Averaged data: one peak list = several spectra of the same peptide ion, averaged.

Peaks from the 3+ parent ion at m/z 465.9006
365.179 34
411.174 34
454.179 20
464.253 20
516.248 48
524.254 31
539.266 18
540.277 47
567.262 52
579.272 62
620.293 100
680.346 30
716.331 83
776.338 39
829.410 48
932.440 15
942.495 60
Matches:
* GVC(cam)HLIHDVMSK, 0.99
Matched intensity: 95%
Order not fixed by the main ion series: G1-V2, M10-K12
Assigned peaks: {"365.179": "y3", "411.174": "internal C(cam)HL", "454.179": "b4", "464.253": "y4", "516.248": "b9(2+)", "524.254": "internal C(cam)HLI", "539.266": "a5", "540.277": "y9(2+)", "567.262": "b5", "579.272": "y5", "620.293": "y10(2+)", "680.346": "b6", "716.331": "y6", "829.410": "y7", "932.440": "b8", "942.495": "y8"}

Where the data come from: The biological material was derived from Zea mays. Fragmentation was done with CID.